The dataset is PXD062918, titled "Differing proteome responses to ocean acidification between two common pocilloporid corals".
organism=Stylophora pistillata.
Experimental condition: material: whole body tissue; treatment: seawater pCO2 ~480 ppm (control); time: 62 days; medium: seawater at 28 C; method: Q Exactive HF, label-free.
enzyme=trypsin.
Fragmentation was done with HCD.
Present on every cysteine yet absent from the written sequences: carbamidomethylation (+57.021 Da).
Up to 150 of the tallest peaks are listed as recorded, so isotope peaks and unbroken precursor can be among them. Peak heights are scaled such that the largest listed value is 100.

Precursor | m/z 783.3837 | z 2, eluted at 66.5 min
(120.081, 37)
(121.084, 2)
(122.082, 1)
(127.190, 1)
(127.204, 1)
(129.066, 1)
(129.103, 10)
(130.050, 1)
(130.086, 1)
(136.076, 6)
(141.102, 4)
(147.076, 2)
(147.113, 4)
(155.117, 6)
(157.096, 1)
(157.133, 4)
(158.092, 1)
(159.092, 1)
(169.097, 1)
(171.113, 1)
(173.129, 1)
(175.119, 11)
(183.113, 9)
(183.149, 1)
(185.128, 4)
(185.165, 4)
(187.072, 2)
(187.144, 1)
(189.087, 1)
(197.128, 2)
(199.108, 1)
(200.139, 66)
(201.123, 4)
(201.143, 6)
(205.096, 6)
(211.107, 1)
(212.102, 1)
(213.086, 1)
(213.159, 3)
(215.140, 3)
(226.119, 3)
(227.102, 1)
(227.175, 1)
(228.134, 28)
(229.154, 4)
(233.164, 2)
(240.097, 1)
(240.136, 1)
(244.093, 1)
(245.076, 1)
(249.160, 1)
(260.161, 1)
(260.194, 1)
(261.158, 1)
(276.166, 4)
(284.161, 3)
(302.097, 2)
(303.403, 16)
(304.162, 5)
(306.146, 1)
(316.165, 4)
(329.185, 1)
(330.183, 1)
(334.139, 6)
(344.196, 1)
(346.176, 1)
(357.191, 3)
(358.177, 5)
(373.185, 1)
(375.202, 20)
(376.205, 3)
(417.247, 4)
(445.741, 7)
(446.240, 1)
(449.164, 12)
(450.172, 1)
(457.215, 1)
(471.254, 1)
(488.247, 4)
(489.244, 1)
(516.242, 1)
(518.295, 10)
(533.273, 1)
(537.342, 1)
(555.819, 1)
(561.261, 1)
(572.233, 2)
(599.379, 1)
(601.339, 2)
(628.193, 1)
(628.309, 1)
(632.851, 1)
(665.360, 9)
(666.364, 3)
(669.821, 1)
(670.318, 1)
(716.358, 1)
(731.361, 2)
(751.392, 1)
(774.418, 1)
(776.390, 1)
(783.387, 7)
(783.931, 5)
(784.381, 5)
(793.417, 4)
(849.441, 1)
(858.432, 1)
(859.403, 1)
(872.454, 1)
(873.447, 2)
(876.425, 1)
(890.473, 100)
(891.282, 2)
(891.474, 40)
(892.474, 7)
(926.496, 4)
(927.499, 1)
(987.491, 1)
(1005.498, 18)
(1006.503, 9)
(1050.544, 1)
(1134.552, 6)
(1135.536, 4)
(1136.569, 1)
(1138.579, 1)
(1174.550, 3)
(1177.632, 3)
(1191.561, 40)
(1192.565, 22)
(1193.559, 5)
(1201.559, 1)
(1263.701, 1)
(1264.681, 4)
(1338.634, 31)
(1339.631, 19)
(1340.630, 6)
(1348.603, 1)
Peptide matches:
1. NIFGEDPQFTIER (0.50)
2. NLFGEDPQFTIER (0.50)
Peak annotations for the first candidate: immonium F (120.081) | immonium F iso1 (121.084) | y1-NH3 (158.092) | y1 (175.119) | internal GE (187.072) | internal TI-CO (187.144) | internal TI-H2O (197.128) | a2 (200.139) | a2 iso1 (201.143) | internal FG (205.096) | b2-NH3 (211.107) | internal DP (213.086) | internal TI (215.140) | internal PQ (226.119) | b2 (228.134) | internal IF-CO (233.164) | internal ED (245.076) | internal IF (261.158) | internal GED (302.097) | y2 (304.162) | internal FGE (334.139) | b3-H2O (357.191) | b3-NH3 (358.177) | internal PQF (373.185) | b3 (375.202) | b3 iso1 (376.205) | y3 (417.247) | y7^2+ (445.741) | y7^2+ iso1 (446.240) | internal FGED (449.164) | internal FGED iso1 (450.172) | y4 (518.295) | a5 (533.273) | b5 (561.261) | y5 (665.360) | y5 iso1 (666.364) | y11^2+ (669.821) | y11^2+ iso1 (670.318) | internal PQFTIE (716.358) | y6-NH3 (776.390) | p^2+ (783.387) | y6 (793.417) | y7-H2O (872.454) | y7-NH3 (873.447) | y7 (890.473) | y7 iso1 (891.474) | y7 iso2 (892.474) | y8-H2O (987.491) | y8 (1005.498) | y8 iso1 (1006.503) | y9 (1134.552) | y10-NH3 (1174.550) | y10 (1191.561) | y10 iso1 (1192.565) | y10 iso2 (1193.559) | y11 (1338.634) | y11 iso1 (1339.631) | y11 iso2 (1340.630)